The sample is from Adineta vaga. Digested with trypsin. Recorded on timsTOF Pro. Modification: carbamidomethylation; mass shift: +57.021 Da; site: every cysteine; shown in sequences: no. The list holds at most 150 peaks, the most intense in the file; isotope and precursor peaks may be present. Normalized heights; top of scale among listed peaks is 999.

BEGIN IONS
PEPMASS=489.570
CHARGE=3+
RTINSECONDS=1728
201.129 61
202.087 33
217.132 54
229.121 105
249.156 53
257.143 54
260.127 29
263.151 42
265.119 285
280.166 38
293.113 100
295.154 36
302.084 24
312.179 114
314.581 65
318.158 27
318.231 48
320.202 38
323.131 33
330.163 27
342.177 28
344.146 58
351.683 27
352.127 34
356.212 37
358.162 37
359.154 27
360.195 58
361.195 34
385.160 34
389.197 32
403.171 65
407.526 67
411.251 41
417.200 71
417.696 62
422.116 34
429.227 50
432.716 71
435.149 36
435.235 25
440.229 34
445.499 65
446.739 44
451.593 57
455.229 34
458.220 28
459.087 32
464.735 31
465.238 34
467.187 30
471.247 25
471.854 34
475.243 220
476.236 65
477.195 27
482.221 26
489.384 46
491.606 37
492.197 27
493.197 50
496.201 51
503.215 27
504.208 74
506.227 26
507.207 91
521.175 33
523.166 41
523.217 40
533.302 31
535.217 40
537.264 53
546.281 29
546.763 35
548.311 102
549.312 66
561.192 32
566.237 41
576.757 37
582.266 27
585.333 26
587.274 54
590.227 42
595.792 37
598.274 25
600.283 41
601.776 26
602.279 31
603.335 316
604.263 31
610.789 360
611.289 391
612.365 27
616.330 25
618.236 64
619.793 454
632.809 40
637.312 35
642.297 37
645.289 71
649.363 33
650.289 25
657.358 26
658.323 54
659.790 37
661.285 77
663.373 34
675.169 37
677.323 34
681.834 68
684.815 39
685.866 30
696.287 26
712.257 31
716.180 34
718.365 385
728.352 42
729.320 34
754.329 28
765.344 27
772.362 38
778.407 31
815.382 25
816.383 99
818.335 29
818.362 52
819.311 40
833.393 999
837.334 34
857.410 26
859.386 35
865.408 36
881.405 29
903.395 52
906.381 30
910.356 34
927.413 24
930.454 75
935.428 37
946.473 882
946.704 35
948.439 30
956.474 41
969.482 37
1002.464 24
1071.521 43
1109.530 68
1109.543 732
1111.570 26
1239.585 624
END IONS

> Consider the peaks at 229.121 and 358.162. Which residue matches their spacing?
It works out to 129.041, which fits glutamate (E) (residue mass 129.043).

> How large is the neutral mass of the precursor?
It is 1465.688 Da, since (m/z − 1.00728) × 3 gives that value.

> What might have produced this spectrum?
DIEYIDDKYHR
Confidence in the match: 99%

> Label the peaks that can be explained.
m/z 312.179: y2
m/z 475.243: y3
m/z 603.335: y4
m/z 718.365: y5
m/z 833.393: y6
m/z 417.200: y6^2+
m/z 946.473: y7
m/z 1109.543: y8
m/z 619.793: y9^2+
m/z 229.121: b2
m/z 358.162: b3
m/z 295.154: y2-NH3
m/z 458.220: y3-NH3
m/z 815.382: y6-H2O
m/z 464.735: y7-H2O^2+
m/z 546.763: y8-NH3^2+
m/z 610.789: y9-H2O^2+
m/z 503.215: b4-H2O
m/z 330.163: a3
m/z 265.119: EY-CO internal
m/z 293.113: EY internal
m/z 344.146: IDD internal
m/z 429.227: KYH internal
m/z 507.207: YIDD internal
m/z 465.238: y7-H2O^2+ M+1
m/z 611.289: y9-H2O^2+ M+1

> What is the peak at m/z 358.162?
mz=358.162; ion=b3; description=the first 3 residues (DIE), charge 1+